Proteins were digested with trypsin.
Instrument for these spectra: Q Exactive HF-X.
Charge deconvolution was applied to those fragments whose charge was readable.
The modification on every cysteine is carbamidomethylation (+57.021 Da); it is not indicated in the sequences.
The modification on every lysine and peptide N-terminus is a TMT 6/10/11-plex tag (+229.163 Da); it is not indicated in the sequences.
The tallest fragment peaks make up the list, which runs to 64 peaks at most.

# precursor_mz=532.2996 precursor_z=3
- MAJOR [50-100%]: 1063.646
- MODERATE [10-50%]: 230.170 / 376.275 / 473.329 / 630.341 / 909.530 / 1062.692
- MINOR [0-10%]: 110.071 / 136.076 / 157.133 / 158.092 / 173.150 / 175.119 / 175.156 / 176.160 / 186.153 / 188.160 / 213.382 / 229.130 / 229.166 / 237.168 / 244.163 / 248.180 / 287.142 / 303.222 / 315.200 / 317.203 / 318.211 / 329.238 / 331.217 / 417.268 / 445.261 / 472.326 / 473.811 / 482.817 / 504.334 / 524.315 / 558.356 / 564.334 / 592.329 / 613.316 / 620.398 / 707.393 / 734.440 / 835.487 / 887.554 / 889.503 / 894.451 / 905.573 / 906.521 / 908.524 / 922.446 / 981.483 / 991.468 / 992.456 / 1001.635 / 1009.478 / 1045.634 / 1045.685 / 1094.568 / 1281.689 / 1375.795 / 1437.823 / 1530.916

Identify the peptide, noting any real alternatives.
REDYESLPK [confident]

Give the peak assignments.
376.275: y1, 473.329: y2, 237.168: y2(2+), 630.341: b3, 922.446: b5, 1009.478: b6, 613.316: b3-NH3, 991.468: b6-H2O, 992.456: b6-NH3, 894.451: a5, 981.483: a6, 136.076: imm Y, 230.170: cleaved tag